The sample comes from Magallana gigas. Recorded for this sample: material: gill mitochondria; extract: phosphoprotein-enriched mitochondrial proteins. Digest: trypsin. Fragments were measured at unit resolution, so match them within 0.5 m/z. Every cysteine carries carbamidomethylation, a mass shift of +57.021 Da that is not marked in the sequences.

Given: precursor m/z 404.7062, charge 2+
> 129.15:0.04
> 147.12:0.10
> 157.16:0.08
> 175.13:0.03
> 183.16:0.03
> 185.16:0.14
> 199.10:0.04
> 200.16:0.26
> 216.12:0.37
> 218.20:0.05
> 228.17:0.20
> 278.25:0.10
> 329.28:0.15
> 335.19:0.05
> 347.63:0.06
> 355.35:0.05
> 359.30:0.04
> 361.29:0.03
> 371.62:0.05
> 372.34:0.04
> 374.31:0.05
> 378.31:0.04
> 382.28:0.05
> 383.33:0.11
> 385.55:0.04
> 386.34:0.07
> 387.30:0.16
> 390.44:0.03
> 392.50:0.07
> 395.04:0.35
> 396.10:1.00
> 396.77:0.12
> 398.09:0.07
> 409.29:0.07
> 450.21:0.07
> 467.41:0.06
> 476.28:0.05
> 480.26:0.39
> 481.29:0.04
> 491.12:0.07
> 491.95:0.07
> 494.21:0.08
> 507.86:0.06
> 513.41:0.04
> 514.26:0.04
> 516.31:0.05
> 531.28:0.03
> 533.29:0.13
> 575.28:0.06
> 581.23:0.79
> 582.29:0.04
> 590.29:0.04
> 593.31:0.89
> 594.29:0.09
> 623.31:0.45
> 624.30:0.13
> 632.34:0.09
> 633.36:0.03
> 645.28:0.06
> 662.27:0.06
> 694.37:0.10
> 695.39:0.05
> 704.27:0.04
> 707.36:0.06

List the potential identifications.
TNLAMMK, confident

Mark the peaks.
147.12	y1
278.25	y2
409.29	y3
480.26	y4
593.31	y5
707.36	y6
216.12	b2
329.28	b3
531.28	b5
662.27	b6
129.15	y1-H2O
199.10	b2-NH3
382.28	b4-H2O
514.26	b5-NH3
645.28	b6-NH3
396.10	parent-H2O^2
481.29	y4 13C
594.29	y5 13C

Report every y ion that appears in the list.
y1, y2, y3, y4, y5 and y6.

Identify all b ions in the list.
b2, b3, b5 and b6.

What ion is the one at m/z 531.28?
mz=531.28; ion=b5; description=the first 5 residues (TNLAM), charge 1+